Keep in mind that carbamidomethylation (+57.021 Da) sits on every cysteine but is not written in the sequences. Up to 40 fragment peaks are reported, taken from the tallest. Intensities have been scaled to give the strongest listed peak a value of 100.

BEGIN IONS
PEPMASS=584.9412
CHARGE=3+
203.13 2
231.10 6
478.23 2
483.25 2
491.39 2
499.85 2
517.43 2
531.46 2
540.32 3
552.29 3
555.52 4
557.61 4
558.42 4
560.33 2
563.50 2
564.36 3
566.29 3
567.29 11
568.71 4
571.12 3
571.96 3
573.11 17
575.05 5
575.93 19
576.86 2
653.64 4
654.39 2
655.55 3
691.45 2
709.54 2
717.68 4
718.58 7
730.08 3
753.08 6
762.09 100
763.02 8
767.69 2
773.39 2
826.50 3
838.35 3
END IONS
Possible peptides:
#1 TESEM(+15.99)AHLFSLSDAAK, 99%
Mods: oxidation on M5
Elemental formula: C74H117N19O28S
Intensity explained: 46%
Backbone bonds with an ion: 5 of 15
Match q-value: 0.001
Precursor neutral mass: 1751.802 Da
Residues whose order the peaks leave open: E4-L8, S10-K16
Fragment matches:
- y7, 691.45
- y8, 838.35
- y13++, 718.58
- y14++, 762.09
- y15++, 826.50
- b2, 231.10

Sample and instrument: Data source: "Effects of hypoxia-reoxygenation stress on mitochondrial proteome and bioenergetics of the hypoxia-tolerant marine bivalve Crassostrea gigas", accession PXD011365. Species: Magallana gigas. The study asks how hypoxia-reoxygenation stress changes mitochondrial function and the mitochondrial proteome and phosphoproteome of the hypoxia-tolerant Pacific oyster. Gill mitochondria from oysters exposed to normoxia (control), 24 h hypoxia, or hypoxia followed by 1 h reoxygenation were analysed. Total mitochondrial proteome (n=3 per condition) and phosphoprotein-enriched fractions (n=5 per condition) were measured. Conditions of this sample: material: gill mitochondria; extract: phosphoprotein-enriched mitochondrial proteins. Enzyme: trypsin. Fragment tolerance: 0.5 m/z.